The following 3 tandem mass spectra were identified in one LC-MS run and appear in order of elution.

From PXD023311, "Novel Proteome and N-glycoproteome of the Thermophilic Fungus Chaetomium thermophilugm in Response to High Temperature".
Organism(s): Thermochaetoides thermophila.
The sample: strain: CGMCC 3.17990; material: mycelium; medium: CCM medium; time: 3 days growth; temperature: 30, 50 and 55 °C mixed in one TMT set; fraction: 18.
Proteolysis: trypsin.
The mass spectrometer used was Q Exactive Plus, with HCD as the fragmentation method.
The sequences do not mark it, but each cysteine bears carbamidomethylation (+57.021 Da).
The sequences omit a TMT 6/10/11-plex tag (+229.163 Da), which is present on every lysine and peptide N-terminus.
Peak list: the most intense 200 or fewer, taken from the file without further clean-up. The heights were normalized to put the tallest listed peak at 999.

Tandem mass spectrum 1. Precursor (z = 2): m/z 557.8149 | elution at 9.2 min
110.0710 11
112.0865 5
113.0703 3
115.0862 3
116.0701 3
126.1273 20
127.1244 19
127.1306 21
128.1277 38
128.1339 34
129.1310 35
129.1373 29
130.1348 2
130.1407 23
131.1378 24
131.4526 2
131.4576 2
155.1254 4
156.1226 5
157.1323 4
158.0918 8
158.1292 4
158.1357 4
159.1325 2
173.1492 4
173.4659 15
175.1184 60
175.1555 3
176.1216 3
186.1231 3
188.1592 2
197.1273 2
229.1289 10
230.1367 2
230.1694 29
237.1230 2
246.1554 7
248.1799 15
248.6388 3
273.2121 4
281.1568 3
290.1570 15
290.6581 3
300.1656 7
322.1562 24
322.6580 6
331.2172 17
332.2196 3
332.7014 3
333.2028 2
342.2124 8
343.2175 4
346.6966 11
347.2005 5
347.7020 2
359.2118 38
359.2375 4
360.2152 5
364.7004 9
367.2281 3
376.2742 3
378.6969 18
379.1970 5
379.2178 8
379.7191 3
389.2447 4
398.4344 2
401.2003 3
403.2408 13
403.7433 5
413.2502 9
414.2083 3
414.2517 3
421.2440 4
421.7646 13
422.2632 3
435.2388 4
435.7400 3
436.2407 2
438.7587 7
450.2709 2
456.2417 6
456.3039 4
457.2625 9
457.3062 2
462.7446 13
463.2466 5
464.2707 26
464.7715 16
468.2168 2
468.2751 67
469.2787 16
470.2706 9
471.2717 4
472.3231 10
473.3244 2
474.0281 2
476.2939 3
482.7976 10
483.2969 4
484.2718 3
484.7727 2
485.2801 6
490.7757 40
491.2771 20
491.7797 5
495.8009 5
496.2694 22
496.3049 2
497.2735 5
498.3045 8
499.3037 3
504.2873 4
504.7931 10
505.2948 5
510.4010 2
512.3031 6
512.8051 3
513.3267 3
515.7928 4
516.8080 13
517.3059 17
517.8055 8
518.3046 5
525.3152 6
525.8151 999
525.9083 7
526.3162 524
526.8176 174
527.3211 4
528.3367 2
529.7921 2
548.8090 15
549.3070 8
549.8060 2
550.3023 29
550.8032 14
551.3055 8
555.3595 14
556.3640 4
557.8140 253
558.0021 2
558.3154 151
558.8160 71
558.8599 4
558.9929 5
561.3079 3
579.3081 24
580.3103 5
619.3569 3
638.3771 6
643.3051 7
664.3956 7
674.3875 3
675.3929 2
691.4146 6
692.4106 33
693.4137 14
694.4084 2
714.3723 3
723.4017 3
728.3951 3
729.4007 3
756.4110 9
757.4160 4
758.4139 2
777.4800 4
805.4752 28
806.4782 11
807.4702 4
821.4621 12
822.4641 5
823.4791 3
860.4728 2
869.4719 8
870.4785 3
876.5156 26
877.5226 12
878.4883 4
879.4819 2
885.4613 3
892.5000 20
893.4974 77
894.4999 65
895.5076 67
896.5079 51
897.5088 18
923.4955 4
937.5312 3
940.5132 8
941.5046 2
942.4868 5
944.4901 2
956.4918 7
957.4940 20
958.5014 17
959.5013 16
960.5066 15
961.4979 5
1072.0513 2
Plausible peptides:
* EHM[+15.9949]LLAR (probable, 90%)
Explained peaks:
prec-CH4SO(2+)	525.8151
prec-CH4SO(2+)+i	526.3162
prec(2+)	557.8140
prec-CH4SO(2+)+2i	526.8176
prec(2+)+i	558.3154
prec(2+)+2i	558.8160
a2	468.2751
y1	175.1184
reporter ion	128.1277
b1	359.2118
reporter ion	129.1310
reporter ion	128.1339
tag ion	230.1694
reporter ion	129.1373
b5-CH4SO	805.4752
b6-CH4SO	876.5156
reporter ion	131.1378
b3-CH4SO	579.3081
reporter ion	130.1407
b2	496.2694
reporter ion	127.1306
reporter ion	126.1273
reporter ion	127.1244
b4(2+)	378.6969
a1	331.2172
a2+i	469.2787
prec-H2O(2+)	548.8090
y5-CH4SO	555.3595
b6-CH4SO+i	877.5226
b5-CH4SO+i	806.4782
imm(H)	110.0710
y2-NH3	229.1289
y4	472.3231
y6	756.4110
b5	869.4719
y1-NH3	158.0918
b6	940.5132
y3-NH3	342.2124
prec-H2O(2+)+i	549.3070
b3	643.3051
y2	246.1554
b3-CH4SO+i	580.3103
b1+i	360.2152
b2+i	497.2735
b4(2+)+i	379.1970
imm(R-NH3)	112.0865
y6+i	757.4160
y5-CH4SO+i	556.3640
y3	359.2375
y3-NH3+i	343.2175
b5(2+)	435.2388
prec-CH4SO(2+)+3i	527.3211
a1+i	332.2196
y1+i	176.1216
b5(2+)+i	435.7400
y5	619.3569
b5+i	870.4785
y6+2i	758.4139
y4+i	473.3244
reporter ion	130.1348
prec-H2O(2+)+2i	549.8060
b5(2+)+2i	436.2407

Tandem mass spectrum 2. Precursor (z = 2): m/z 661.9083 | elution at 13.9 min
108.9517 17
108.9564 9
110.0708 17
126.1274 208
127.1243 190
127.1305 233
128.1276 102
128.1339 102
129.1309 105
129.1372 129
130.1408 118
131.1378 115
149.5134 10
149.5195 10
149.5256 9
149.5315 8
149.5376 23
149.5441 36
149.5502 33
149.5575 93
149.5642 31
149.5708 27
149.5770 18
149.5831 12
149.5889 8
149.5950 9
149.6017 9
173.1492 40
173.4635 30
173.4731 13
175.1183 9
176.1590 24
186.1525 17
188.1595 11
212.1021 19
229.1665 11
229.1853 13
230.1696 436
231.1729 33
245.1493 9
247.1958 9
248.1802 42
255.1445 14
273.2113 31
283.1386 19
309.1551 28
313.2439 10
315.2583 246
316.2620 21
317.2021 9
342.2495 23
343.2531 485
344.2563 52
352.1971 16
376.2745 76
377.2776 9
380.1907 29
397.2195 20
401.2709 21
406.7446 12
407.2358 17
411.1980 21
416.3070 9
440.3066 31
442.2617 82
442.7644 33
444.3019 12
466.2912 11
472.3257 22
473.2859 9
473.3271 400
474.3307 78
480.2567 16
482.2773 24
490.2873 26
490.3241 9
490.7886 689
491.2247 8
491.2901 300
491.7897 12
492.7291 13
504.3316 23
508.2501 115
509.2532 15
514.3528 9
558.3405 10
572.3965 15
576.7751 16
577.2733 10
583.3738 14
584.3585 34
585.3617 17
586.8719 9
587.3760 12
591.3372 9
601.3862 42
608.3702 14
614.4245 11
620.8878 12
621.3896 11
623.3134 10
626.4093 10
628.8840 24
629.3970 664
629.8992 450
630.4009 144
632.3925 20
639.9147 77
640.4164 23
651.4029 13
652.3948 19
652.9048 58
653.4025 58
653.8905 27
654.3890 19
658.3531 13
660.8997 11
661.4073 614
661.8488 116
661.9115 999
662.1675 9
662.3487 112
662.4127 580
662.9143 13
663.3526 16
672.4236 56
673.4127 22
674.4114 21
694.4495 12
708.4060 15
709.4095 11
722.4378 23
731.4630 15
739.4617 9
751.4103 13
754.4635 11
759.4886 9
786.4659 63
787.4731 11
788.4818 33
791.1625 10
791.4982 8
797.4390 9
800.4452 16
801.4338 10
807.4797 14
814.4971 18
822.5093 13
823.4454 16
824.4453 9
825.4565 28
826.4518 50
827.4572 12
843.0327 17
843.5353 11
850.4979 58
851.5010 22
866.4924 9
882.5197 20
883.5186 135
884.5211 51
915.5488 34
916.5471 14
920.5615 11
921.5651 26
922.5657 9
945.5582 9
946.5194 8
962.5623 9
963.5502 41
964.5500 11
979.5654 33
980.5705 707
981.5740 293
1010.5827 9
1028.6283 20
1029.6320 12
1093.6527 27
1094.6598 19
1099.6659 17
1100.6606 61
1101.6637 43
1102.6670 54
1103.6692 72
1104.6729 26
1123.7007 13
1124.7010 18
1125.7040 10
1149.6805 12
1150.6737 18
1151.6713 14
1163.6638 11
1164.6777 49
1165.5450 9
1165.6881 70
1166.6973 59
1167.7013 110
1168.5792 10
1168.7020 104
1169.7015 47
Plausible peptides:
* LPPNAQPK (probable, 90%)
Explained peaks:
prec(2+)	661.9115
y7	980.5705
y7(2+)	490.7886
prec(2+)+i	662.4127
b1	343.2531
tag ion	230.1696
y2	473.3271
y7(2+)+i	491.2901
y7+i	981.5740
a1	315.2583
reporter ion	127.1305
reporter ion	126.1274
reporter ion	127.1243
y6	883.5186
reporter ion	129.1372
reporter ion	130.1408
int PPNAQ	508.2501
reporter ion	131.1378
reporter ion	129.1309
reporter ion	128.1339
reporter ion	128.1276
y6(2+)	442.2617
y2+i	474.3307
y1	376.2745
y5	786.4659
prec-NH3(2+)	653.4025
prec-H2O(2+)	652.9048
b6	850.4979
y4	672.4236
b1+i	344.2563
y6+i	884.5211
y3	601.3862
y7-NH3	963.5502
y3-NH3	584.3585
y6(2+)+i	442.7644
tag ion+i	231.1729
b2	440.3066
int PPNA	380.1907
int PPN	309.1551
y7-NH3(2+)	482.2773
b5	722.4378
b6+i	851.5010
int PNAQ	411.1980
a1+i	316.2620
int PN	212.1021
int PNA	283.1386
y3-NH3+i	585.3617
int PPNAQ+i	509.2532
y3-H2O	583.3738
b4	651.4029
prec(2+)+2i	662.9143
y7(2+)+2i	491.7897
y5+i	787.4731
y7-NH3+i	964.5500
y1+i	377.2776
y6-NH3	866.4924

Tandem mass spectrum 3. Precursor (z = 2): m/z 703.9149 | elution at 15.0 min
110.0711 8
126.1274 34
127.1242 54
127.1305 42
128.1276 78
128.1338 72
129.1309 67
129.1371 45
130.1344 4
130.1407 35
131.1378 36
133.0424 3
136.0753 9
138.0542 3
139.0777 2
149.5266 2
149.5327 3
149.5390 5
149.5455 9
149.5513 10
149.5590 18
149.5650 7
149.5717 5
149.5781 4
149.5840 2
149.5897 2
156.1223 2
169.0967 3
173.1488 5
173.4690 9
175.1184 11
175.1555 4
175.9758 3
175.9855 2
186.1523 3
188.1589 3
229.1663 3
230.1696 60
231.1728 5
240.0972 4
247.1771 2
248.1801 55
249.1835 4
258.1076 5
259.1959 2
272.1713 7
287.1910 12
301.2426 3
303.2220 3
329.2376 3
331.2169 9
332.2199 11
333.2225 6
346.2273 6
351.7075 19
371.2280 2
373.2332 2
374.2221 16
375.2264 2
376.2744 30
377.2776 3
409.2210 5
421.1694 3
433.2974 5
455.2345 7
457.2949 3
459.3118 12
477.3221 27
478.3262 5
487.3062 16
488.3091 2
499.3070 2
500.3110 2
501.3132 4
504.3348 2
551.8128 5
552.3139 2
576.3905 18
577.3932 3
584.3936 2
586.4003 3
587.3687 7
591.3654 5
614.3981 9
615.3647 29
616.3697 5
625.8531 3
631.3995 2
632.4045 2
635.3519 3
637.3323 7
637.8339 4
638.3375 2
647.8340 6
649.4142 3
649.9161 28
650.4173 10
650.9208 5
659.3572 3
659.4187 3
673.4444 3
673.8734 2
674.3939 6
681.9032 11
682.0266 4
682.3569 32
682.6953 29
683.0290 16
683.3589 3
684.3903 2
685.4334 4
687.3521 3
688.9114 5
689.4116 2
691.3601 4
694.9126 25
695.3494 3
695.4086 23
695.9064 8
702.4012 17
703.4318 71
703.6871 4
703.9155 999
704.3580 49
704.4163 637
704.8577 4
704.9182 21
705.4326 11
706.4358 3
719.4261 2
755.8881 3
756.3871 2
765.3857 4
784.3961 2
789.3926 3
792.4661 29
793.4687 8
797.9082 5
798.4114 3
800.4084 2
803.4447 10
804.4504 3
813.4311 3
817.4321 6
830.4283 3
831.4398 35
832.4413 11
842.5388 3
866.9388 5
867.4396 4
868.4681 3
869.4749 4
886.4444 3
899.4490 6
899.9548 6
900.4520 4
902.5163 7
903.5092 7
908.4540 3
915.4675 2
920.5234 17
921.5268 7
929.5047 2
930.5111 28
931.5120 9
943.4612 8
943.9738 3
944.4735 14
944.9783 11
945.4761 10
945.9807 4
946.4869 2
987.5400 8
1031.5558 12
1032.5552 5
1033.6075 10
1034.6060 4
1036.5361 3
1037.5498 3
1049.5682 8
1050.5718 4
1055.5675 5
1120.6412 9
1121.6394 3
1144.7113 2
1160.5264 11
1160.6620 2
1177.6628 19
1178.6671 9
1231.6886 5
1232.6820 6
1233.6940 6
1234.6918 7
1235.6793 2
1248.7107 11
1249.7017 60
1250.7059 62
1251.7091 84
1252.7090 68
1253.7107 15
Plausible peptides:
* GSLQSEVTK (confident, 99%)
Explained peaks:
prec(2+)	703.9155
prec(2+)+i	704.4163
reporter ion	128.1276
reporter ion	128.1338
reporter ion	129.1309
tag ion	230.1696
reporter ion	127.1242
reporter ion	129.1371
reporter ion	127.1305
reporter ion	131.1378
reporter ion	130.1407
b6	831.4398
reporter ion	126.1274
y1	376.2744
y5	792.4661
b4	615.3647
b7	930.5111
y2	477.3221
prec-H2O(2+)	694.9126
prec-H2O(2+)+i	695.4086
prec(2+)+2i	704.9182
y3	576.3905
y6	920.5234
b3	487.3062
b2	374.2221
a3	459.3118
b1	287.1910
b8	1031.5558
b6+i	832.4413
y7	1033.6075
a6	803.4447
y8	1120.6412
b7+i	931.5120
y5+i	793.4687
prec-H2O(2+)+2i	695.9064
y6-H2O	902.5163
a4	587.3687
y6+i	921.5268
a2	346.2273
b8+i	1032.5552
b4+i	616.3697
y8-H2O(2+)	551.8128
y2+i	478.3262
tag ion+i	231.1728
reporter ion	130.1344
y7+i	1034.6060
y3+i	577.3932
y1+i	377.2776
b6-H2O	813.4311
y8+i	1121.6394
a6+i	804.4504
a1	259.1959
b5-H2O	684.3903
b2+i	375.2264
y8-H2O(2+)+i	552.3139
b3+i	488.3091